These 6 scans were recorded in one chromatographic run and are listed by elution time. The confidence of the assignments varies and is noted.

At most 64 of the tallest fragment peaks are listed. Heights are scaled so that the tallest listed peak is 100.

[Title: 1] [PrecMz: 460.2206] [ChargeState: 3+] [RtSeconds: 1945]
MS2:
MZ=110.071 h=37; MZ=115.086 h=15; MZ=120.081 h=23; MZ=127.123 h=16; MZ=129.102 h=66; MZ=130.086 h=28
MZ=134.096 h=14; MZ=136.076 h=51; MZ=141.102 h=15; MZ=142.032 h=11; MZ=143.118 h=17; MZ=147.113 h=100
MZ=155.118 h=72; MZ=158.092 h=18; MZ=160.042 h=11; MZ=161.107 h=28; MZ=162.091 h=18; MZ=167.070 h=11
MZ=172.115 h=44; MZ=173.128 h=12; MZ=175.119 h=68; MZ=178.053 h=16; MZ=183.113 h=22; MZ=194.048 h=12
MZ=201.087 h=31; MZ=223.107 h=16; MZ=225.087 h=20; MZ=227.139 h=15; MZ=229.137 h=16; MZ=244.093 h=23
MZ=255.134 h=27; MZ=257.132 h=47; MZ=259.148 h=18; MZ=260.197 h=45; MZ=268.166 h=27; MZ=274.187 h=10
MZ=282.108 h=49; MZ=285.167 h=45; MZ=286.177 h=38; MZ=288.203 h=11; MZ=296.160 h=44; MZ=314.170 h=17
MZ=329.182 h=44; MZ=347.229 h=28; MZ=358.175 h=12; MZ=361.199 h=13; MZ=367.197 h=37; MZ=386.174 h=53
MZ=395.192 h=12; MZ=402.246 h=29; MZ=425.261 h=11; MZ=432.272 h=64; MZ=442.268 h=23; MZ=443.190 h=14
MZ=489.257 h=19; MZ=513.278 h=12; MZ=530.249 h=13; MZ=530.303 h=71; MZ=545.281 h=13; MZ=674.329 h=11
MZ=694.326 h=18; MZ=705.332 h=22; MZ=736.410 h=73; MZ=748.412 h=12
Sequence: RQPYESEQWR
Confidence: very likely
Modified residues: none
Residues whose order the peaks leave open: R1-Q2, P3-Y4, S6-E7
Peak labels: 136.08 -> imm. Y, 158.09 -> y1-NH3, 175.12 -> y1, 285.17 -> b2, 361.20 -> y2, 489.26 -> y3, 545.28 -> b4, 674.33 -> b5, 705.33 -> y5

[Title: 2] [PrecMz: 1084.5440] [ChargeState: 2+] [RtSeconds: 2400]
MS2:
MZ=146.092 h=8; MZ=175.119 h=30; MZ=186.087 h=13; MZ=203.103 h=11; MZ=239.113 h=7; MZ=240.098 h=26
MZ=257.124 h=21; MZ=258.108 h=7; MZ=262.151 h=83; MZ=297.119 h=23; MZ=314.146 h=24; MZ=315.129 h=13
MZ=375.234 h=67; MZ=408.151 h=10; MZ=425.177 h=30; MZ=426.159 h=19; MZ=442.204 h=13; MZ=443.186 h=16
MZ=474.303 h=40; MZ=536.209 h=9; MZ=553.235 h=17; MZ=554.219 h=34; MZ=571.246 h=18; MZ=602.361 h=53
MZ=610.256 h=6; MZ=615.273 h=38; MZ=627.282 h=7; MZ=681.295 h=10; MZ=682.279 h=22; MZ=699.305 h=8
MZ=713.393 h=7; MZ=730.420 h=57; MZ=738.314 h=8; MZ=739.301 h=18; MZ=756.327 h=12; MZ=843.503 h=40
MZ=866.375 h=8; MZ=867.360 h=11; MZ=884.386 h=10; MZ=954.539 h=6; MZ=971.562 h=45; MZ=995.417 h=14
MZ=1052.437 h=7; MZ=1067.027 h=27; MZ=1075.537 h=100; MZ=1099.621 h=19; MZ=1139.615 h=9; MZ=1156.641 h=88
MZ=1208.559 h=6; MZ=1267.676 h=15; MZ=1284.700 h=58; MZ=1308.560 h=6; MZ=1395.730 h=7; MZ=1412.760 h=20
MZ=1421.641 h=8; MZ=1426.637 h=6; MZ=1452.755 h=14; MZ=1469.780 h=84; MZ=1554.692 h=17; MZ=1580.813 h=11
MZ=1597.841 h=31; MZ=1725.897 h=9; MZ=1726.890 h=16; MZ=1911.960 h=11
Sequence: QQGQ(+0.98)QQGQQGQQLQQVISR
Confidence: very likely
Next best: QQGQQ(+0.98)QGQQGQQLQQVISR - long shot
Localization is not certain.
Modified residues: deamidation on Q4
Residues whose order the peaks leave open: none
Peak labels (first sequence): 175.12 -> y1, 186.09 -> QG internal, 239.11 -> b2-H2O, 240.10 -> b2-NH3, 257.12 -> b2, 258.11 -> Q(+0.98)Q internal, 262.15 -> y2, 297.12 -> b3-NH3, 314.15 -> b3, 315.13 -> QGQ(+0.98) internal, 375.23 -> y3, 425.18 -> b4-H2O, 426.16 -> b4-NH3, 442.20 -> QQGQ internal, 443.19 -> b4, 474.30 -> y4, 553.24 -> b5-H2O, 554.22 -> b5-NH3, 571.25 -> b5, 602.36 -> y5, 681.30 -> b6-H2O, 682.28 -> b6-NH3, 699.31 -> b6, 713.39 -> y6-NH3, 730.42 -> y6, 738.31 -> b7-H2O, 739.30 -> b7-NH3, 756.33 -> b7, 843.50 -> y7, 866.38 -> b8-H2O, 867.36 -> b8-NH3, 884.39 -> b8, 954.54 -> y8-NH3, 971.56 -> y8, 995.42 -> b9-NH3, 1052.44 -> b10-NH3, 1075.54 -> prec-H2O²⁺, 1099.62 -> y9, 1139.62 -> y10-NH3, 1156.64 -> y10, 1267.68 -> y11-NH3, 1284.70 -> y11, 1308.56 -> b12-NH3, 1395.73 -> y12-NH3, 1412.76 -> y12, 1421.64 -> b13-NH3, 1452.76 -> y13-NH3, 1469.78 -> y13, 1580.81 -> y14-NH3, 1597.84 -> y14, 1725.90 -> y15, 1726.89 -> y15 13C, 1911.96 -> y17

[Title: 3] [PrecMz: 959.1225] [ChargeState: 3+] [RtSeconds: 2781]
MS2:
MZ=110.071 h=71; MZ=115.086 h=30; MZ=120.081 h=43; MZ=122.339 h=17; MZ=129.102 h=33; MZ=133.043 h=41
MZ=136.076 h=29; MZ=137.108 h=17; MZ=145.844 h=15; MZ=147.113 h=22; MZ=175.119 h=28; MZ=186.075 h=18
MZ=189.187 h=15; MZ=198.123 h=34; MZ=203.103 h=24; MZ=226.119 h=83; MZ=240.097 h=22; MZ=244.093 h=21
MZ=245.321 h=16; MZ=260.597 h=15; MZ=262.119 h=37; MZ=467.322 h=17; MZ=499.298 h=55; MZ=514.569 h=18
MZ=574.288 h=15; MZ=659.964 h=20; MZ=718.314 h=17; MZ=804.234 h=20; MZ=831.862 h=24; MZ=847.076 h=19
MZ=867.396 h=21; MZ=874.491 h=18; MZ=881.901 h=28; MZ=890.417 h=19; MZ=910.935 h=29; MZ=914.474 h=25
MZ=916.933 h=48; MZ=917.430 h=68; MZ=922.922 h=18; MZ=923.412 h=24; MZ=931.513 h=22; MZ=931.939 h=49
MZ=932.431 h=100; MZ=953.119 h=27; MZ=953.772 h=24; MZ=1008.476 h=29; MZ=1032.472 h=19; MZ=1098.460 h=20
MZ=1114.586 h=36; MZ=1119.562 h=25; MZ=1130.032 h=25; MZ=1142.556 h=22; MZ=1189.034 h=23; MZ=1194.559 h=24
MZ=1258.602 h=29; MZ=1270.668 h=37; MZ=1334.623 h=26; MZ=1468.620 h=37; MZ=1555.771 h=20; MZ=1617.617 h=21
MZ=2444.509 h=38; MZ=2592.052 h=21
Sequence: GGFVQQGDATDVAAEHGVTVAQTDVPGAR, carrying a sodium ion in place of a proton (+21.982 Da) at an undetermined site
Confidence: toss-up
Peak labels: 110.07 -> imm. H, 120.08 -> imm. F, 175.12 -> y1, 226.12 -> PGA internal, 244.09 -> GDA internal, 262.12 -> b3, 499.30 -> y5, 831.86 -> b17²⁺, 914.47 -> y9, 922.92 -> b19-H2O²⁺, 923.41 -> b19-NH3²⁺, 953.12 -> prec-H2O³⁺, 1008.48 -> y20²⁺, 1098.46 -> b11, 1114.59 -> y11, 1130.03 -> y23²⁺, 1189.03 -> b24²⁺, 1270.67 -> y13, 1468.62 -> b15

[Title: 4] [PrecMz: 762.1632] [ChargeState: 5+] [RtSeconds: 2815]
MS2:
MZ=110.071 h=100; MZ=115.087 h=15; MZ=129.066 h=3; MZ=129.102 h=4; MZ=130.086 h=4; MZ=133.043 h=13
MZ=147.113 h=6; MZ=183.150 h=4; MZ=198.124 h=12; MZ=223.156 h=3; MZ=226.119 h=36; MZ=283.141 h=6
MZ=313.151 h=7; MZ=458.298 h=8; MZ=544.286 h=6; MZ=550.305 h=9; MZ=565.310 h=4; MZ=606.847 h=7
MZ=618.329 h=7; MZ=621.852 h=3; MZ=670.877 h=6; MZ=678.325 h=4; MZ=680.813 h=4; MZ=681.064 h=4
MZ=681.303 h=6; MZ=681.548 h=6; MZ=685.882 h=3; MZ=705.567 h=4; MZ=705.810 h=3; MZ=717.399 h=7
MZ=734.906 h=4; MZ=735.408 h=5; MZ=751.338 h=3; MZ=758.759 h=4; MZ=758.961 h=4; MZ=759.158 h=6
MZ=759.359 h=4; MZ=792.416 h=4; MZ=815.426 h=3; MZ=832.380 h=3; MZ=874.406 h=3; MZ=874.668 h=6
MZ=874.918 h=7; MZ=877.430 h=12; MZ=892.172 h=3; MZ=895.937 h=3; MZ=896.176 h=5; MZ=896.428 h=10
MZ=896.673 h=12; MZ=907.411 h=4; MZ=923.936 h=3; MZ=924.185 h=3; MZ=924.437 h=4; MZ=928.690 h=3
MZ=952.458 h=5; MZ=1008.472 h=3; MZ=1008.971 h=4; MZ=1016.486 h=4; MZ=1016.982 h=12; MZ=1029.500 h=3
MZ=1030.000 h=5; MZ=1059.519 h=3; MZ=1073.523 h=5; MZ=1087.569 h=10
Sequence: PQSPQQRPPLLQQC(+57.02)C(+57.02)NELHQEEPLC(+57.02)VC(+57.02)PTLK with a sodium ion in place of a proton (+21.982 Da); the site is not settled
Confidence: toss-up
Peak labels: 110.07 -> imm. H, 129.10 -> y1-H2O, 130.09 -> y1-NH3, 133.04 -> imm. C(cam), 147.11 -> y1, 198.12 -> a2, 226.12 -> b2, 313.15 -> b3, 458.30 -> y4, 544.29 -> y9²⁺, 565.31 -> b10²⁺, 618.33 -> y5, 621.85 -> b11²⁺, 685.88 -> b12²⁺, 717.40 -> y6, 758.76 -> prec-NH3⁵⁺, 758.96 -> prec-NH3⁵⁺ 13C, 759.16 -> prec-NH3⁵⁺ 13C2, 759.36 -> prec-NH3⁵⁺ 13C3, 877.43 -> y7, 907.41 -> b22³⁺, 952.46 -> prec⁴⁺, 1087.57 -> y9

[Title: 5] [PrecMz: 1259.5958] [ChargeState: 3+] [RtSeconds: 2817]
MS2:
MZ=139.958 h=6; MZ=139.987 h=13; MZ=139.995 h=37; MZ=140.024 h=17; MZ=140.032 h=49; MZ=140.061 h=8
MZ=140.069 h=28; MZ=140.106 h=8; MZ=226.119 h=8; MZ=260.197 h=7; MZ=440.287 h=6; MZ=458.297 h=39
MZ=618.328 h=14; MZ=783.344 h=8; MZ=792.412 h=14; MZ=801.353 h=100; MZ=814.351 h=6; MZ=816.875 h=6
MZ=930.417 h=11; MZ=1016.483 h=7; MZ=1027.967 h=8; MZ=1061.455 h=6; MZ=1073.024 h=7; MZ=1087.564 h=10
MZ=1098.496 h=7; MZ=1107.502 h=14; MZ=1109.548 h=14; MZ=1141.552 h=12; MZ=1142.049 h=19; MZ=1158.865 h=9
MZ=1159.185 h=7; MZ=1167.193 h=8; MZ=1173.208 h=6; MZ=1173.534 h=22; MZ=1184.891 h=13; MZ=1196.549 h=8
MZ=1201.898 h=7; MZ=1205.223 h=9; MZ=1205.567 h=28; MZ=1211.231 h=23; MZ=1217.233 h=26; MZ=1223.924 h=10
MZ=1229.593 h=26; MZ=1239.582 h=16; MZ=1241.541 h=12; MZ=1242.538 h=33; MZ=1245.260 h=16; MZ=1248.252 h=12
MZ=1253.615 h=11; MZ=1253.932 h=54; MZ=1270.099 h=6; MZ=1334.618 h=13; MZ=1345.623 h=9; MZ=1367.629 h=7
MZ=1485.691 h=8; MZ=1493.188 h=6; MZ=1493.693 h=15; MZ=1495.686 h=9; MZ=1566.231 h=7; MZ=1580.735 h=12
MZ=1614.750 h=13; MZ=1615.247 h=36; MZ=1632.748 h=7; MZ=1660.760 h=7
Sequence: PQGPQQRPPLLQQC(+57.02)C(+57.02)NELHQEEPLC(+57.02)VC(+57.02)PTLK and a sodium ion in place of a proton (+21.982 Da), position not fixed by the fragments
Confidence: toss-up
Peak labels: 226.12 -> b2, 260.20 -> y2, 440.29 -> y4-H2O, 458.30 -> y4, 618.33 -> y5, 792.41 -> b7, 816.88 -> y13²⁺, 1016.48 -> b17²⁺, 1073.02 -> b18²⁺, 1087.56 -> y9, 1141.55 -> b19²⁺, 1142.05 -> b19²⁺ 13C, 1205.57 -> b20²⁺, 1253.93 -> prec-NH3³⁺, 1270.10 -> b21²⁺, 1345.62 -> b22²⁺, 1367.63 -> y11, 1493.19 -> y24²⁺, 1493.69 -> y24²⁺ 13C, 1495.69 -> y12, 1614.75 -> y13-H2O, 1632.75 -> y13

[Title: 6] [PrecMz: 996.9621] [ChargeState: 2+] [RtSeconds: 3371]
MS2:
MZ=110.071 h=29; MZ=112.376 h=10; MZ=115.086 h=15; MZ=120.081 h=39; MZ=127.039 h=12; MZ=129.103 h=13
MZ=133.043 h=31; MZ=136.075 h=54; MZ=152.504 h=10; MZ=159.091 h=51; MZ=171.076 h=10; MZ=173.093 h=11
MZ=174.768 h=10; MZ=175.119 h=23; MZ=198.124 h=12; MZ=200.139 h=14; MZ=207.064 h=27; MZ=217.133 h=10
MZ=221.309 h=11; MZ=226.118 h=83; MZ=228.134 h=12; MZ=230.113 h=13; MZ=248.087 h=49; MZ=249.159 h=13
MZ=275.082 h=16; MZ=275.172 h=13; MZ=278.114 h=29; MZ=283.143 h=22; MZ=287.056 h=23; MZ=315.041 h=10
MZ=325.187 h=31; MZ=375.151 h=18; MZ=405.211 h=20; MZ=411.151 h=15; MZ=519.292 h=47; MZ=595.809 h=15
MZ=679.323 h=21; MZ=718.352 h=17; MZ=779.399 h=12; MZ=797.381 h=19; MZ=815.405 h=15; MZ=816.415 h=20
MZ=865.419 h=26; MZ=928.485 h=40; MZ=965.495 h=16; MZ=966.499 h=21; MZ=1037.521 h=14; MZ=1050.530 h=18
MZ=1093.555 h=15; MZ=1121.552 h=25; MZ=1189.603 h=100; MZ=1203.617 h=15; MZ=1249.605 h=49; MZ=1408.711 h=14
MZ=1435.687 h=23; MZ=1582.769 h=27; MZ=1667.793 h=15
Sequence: TGDTIATHPGVAQWFYND
Confidence: very likely
Modified residues: none
Residues whose order the peaks leave open: T1-T4, I5-H8, P9-V11, N17-D18
Peak labels: 110.07 -> imm. H, 120.08 -> imm. F, 136.08 -> imm. Y, 159.09 -> imm. W, 228.13 -> GVA internal, 248.09 -> y2, 325.19 -> PGVA internal, 375.15 -> b4, 411.15 -> y3, 718.35 -> b14²⁺, 797.38 -> b8, 1050.53 -> b11, 1121.55 -> b12, 1249.61 -> b13, 1435.69 -> b14, 1582.77 -> b15

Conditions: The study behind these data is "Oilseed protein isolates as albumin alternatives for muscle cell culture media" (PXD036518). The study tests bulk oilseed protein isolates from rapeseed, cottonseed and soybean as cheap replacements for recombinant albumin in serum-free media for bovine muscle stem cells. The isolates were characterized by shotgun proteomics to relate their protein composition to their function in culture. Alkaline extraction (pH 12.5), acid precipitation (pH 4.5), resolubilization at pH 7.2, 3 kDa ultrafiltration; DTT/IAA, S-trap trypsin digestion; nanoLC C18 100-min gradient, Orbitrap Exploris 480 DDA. The sample: organism: Brassica napus; material: rapeseed protein isolate; extract: alkaline extraction, acid precipitation, soluble at pH 7.2, ultrafiltration 3 kDa. Peptides were produced with trypsin as the protease. Tandem mass spectra were obtained on Orbitrap Exploris 480 by means of HCD fragmentation.